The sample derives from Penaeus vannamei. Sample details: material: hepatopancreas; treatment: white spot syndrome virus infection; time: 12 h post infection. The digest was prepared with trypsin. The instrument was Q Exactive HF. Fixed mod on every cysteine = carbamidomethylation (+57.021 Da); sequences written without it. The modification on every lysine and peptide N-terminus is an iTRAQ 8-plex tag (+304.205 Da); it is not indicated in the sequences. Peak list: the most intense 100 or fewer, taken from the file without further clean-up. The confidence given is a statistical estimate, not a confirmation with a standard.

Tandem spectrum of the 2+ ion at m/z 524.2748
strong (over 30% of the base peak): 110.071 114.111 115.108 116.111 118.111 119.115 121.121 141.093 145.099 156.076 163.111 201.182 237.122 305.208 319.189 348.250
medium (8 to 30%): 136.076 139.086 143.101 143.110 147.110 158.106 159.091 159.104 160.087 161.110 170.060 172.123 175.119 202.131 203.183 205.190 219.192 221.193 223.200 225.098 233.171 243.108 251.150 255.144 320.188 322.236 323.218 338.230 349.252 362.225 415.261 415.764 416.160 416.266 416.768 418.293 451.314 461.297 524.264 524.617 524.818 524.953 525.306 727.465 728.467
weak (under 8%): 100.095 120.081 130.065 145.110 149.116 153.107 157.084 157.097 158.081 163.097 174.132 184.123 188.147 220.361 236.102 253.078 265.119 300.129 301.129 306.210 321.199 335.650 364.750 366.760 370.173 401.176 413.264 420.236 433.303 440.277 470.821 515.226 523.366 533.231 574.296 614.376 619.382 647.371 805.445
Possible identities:
1) GVWTGSH, 0.60
Fragment matches:
m/z 156.08: y1
m/z 243.11: y2
m/z 300.13: y3
m/z 401.18: y4
m/z 362.23: b1
m/z 461.30: b2
m/z 647.37: b3
m/z 805.45: b5
m/z 225.10: y2-H2O
m/z 433.30: a2
m/z 619.38: a3
m/z 110.07: imm. H
m/z 159.09: imm. W
m/z 305.21: tag ion
m/z 114.11: reporter ion
m/z 115.11: reporter ion
m/z 116.11: reporter ion
m/z 118.11: reporter ion
m/z 119.12: reporter ion
m/z 121.12: reporter ion
m/z 306.21: tag ion 13C